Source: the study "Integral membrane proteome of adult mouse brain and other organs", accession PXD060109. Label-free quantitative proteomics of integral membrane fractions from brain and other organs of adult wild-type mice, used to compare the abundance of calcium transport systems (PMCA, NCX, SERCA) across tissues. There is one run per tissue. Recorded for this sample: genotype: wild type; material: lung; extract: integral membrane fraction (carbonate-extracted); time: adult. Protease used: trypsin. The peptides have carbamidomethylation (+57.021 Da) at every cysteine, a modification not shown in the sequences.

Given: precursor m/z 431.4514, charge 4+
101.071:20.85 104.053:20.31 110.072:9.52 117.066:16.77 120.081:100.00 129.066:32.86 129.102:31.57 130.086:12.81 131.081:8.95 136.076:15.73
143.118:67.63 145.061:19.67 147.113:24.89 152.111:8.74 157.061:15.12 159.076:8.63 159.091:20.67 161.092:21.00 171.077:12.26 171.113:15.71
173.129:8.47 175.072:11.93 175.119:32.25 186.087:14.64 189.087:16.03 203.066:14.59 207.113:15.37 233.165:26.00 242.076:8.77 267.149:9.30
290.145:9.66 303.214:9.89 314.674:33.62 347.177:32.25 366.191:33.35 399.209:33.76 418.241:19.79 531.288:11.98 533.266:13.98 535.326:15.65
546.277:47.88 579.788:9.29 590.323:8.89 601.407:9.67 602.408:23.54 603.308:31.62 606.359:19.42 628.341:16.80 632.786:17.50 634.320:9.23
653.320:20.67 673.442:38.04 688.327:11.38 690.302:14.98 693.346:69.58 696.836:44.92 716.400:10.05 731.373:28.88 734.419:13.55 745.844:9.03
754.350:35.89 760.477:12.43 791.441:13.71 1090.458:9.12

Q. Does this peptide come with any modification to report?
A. No.

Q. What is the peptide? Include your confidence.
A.
1. AGSDSFRPGEWDDRK (confident)

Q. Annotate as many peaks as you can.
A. a2 = 101.071; imm. F = 120.081; b2 = 129.066; y1-18 = 129.102; y1-17 = 130.086; y1 = 147.113; y2^2+ = 152.111; imm. W = 159.091; y2 = 303.214; y3 = 418.241; y4 = 533.266; y9^2+ = 579.788; y10^2+ = 653.320; y11-17^2+ = 688.327; y11^2+ = 696.836; y12^2+ = 754.350
Likely co-fragmented peptide: AGGAAGLFAK (2+), giving b3 = 186.087; y5 = 535.326; y6 = 606.359; y8 = 734.419; y9 = 791.441